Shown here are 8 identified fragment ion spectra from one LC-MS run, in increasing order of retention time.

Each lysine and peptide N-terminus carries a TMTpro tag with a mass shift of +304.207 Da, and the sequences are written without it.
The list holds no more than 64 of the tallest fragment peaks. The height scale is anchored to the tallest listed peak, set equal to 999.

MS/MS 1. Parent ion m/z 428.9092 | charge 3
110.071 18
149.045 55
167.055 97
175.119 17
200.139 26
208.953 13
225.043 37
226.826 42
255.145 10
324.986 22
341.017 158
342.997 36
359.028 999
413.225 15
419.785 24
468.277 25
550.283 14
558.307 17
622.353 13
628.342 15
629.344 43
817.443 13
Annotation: 468.277 is b1 | 110.071 is H immonium | 175.119 is y1 | 413.225 is y3 | 550.283 is y4 | 622.353 is b3 | 817.443 is y7
Possible peptides:
#1 YPGLHTHR (fairly high)
Monoisotopic mass: 1283.7059 Da
Precursor error: -0.1 ppm
Bonds covered: 5 of 7

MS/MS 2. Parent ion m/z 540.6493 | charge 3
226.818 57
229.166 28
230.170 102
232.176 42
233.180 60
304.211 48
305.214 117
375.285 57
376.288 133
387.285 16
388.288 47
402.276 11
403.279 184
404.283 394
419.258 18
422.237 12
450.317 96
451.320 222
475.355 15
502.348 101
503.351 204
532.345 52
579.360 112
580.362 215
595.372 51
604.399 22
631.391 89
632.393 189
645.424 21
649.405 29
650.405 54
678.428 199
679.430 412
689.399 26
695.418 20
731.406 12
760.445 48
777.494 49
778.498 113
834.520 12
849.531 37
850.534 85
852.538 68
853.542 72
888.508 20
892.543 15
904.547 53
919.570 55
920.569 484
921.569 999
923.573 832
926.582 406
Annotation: 451.320 is y1 | 305.214 is cleaved tag | 532.345 is b2 | 595.372 is y3 | 760.445 is b4 | 645.424 is b3 | 888.508 is b5 | 419.258 is b1 | 422.237 is y5-17^2+
Possible peptides:
#1 NLIDQHSGK (fairly high)
Monoisotopic mass: 1618.9288 Da
Precursor error: -1.7 ppm
Bonds covered: 7 of 8

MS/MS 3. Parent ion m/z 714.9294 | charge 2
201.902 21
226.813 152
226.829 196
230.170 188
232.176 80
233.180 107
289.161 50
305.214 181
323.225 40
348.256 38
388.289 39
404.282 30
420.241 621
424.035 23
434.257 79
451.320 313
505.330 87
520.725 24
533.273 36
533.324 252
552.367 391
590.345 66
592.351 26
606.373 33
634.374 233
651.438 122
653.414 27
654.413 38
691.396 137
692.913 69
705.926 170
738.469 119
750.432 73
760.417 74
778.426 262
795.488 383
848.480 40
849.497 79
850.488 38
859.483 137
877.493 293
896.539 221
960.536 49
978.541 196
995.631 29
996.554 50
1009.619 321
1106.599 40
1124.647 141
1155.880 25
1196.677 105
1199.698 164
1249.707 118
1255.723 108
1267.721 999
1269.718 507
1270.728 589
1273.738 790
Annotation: 420.241 is b1 | 552.367 is y2 | 795.488 is y5 | 1009.619 is y7 | 451.320 is y1 | 877.493 is b6 | 778.426 is b5 | 533.324 is b2 | 634.374 is b3 | 896.539 is y6 | 978.541 is b7 | 305.214 is cleaved tag | 705.926 is p-18^2+ | 859.483 is b6-18 | 691.396 is b4 | 651.438 is y3 | 738.469 is y4 | 505.330 is a2 | 849.497 is a6 | 760.417 is b5-18 | 750.432 is a5 | 960.536 is b7-18 | 606.373 is a3
Possible peptides:
#1 DLTGSVTK (high)
Monoisotopic mass: 1427.8481 Da
Precursor error: -2.7 ppm
Bonds covered: 7 of 7

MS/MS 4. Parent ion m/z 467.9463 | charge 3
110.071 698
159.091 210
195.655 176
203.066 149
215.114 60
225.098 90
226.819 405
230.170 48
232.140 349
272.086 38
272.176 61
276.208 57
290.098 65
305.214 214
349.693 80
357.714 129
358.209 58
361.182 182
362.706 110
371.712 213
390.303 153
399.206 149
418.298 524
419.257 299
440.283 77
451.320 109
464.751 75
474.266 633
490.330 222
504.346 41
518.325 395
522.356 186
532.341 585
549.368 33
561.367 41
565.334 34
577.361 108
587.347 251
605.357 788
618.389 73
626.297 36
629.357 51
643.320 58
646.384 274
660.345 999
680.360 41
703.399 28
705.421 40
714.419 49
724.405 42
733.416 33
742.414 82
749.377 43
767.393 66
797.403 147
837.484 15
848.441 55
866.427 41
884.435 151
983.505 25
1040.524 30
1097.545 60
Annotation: 418.298 is b1 | 419.257 is y5^2+ | 305.214 is cleaved tag | 522.356 is y2 | 390.303 is a1 | 451.320 is y1 | 767.393 is b4 | 749.377 is b4-18 | 680.360 is b3 | 504.346 is y2-18 | 565.334 is b2 | 703.399 is b4-64
Possible peptides:
#1 LM[+15.9949]DSIAK (fairly high)
Monoisotopic mass: 1400.8194 Da
Precursor error: -1.7 ppm
Bonds covered: 6 of 6
Likely interfering peptide: GGVSHWLEGR (3+, m/z 467.92): 232.140 is y2 | 361.182 is y3 | 474.266 is y4 | 518.325 is b3 | 605.357 is b4 | 660.345 is y5 | 742.414 is b5 | 797.403 is y6 | 884.435 is y7 | 983.505 is y8 | 1040.524 is y9

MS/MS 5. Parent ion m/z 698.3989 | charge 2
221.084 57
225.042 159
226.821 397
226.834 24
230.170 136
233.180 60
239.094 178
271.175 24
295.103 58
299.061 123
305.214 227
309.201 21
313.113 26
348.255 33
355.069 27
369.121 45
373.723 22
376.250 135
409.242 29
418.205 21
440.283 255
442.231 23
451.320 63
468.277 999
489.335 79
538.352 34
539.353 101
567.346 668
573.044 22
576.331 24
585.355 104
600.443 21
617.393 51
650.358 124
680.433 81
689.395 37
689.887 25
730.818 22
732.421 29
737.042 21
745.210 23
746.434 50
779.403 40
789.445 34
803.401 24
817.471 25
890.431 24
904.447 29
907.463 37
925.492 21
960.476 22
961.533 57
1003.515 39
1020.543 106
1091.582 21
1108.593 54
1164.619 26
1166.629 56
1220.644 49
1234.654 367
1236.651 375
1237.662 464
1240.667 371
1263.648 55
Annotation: 305.214 is cleaved tag | 376.250 is b1 | 650.358 is y6 | 1020.543 is y9 | 489.335 is b2 | 961.533 is b7 | 1108.593 is b8 | 617.393 is b3 | 746.434 is b4 | 779.403 is y7 | 1003.515 is y9-17 | 689.395 is p-18^2+ | 907.463 is y8 | 348.255 is a1 | 689.887 is p-17^2+ | 817.471 is b5 | 271.175 is y2-17 | 890.431 is y8-17
Possible peptides:
#1 ALQEASGFIR (fairly high)
Monoisotopic mass: 1394.7843 Da
Precursor error: -0.7 ppm
Bonds covered: 7 of 9

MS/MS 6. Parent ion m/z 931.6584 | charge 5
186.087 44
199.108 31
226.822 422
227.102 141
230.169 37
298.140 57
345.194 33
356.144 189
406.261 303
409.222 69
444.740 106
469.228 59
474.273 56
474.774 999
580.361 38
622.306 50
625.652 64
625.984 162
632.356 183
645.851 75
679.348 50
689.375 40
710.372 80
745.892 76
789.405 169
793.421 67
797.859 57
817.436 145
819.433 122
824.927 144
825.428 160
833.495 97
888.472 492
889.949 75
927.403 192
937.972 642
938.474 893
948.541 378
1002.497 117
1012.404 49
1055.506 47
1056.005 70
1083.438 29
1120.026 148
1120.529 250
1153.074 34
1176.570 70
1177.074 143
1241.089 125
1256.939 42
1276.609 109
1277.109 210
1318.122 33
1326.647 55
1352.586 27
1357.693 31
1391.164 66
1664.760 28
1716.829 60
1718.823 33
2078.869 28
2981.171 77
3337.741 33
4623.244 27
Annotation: 474.774 is y5^2+ | 938.474 is y14^2+ 13C | 937.972 is y14^2+ | 888.472 is b6 | 948.541 is y5 | 406.261 is b1 | 1120.529 is b17^2+ 13C | 1277.109 is b20^2+ 13C | 356.144 is int(PEE) | 632.356 is b3 | 789.405 is y11^2+ | 825.428 is y12^2+ 13C | 1120.026 is b17^2+ | 817.436 is b5 | 824.927 is y12^2+ | 1177.074 is b18^2+ 13C | 227.102 is int(PE) | 1241.089 is b19^2+ | 1002.497 is y15^2+ | 1276.609 is b20^2+ | 710.372 is y9^2+ | 745.892 is y10^2+ | 645.851 is y8^2+ | 1056.005 is b16^2+ 13C | 1176.570 is b18^2+ | 625.652 is y14^3+ | 469.228 is int(PEEI) | 298.140 is int(APE) | 1055.506 is b16^2+ | 186.087 is int(GQ) | 689.375 is b4 | 580.361 is y2 | 199.108 is int(PE-28)
Possible peptides:
#1 TPEGQAPEEIIMDQHEEIEAVEPEASAEQVDPRDEK (high)
Monoisotopic mass: 4653.2525 Da
Precursor error: +0.7 ppm
Bonds covered: 19 of 35

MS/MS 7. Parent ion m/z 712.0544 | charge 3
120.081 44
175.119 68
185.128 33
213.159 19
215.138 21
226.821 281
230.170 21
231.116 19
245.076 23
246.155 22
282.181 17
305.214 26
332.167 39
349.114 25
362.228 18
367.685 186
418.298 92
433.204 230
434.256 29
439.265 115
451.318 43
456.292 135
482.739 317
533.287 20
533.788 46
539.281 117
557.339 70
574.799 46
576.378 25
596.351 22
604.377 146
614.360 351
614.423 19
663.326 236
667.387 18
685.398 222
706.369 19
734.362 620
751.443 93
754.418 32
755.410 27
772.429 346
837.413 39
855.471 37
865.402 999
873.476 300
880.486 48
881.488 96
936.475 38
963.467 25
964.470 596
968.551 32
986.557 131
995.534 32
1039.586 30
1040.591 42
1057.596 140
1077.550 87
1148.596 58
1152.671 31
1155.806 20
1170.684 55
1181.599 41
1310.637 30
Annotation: 865.402 is b5 | 734.362 is b4 | 964.470 is b6 | 614.360 is y6 | 772.429 is y8 | 873.476 is y9 | 663.326 is b3 | 685.398 is y7 | 1057.596 is y11 | 456.292 is y4 | 986.557 is y10 | 439.265 is y4-17 | 1077.550 is b7 | 557.339 is y5 | 175.119 is y1 | 1148.596 is b8 | 1170.684 is y12 | 936.475 is a6 | 855.471 is y9-18 | 185.128 is int(IA) | 754.418 is y8-18 | 968.551 is y10-18 | 1152.671 is y12-18 | 1039.586 is y11-18 | 434.256 is b1 | 305.214 is cleaved tag | 246.155 is y2 | 596.351 is y6-18 | 215.138 is int(LT) | 231.116 is int(MV) | 213.159 is int(VI) | 706.369 is a4 | 667.387 is y7-18 | 282.181 is int(PLA)
Possible peptides:
#1 ENDAMVIALTSAGTPLAR (high)
Monoisotopic mass: 2133.1424 Da
Precursor error: -0.5 ppm
Bonds covered: 15 of 17

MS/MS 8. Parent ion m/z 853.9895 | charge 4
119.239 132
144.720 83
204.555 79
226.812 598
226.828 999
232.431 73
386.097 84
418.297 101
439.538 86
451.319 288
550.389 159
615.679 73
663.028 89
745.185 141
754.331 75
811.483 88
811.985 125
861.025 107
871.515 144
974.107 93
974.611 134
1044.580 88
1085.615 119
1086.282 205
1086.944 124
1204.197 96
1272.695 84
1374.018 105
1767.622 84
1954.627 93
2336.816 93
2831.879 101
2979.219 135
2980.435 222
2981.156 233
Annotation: 451.319 is y1 | 550.389 is y2 | 871.515 is y5 | 974.611 is b12^2+ 13C | 811.985 is b9^2+ 13C | 861.025 is b10^2+ | 418.297 is b1 | 974.107 is b12^2+ | 811.483 is b9^2+
Possible peptides:
#1 LLETEGIKEVLIAEEEHSAYVK (fairly high)
Monoisotopic mass: 3411.9323 Da
Precursor error: -1.0 ppm
Bonds covered: 7 of 21

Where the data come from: Protein digestion was performed with trypsin. MS/MS acquired on Orbitrap Fusion Lumos.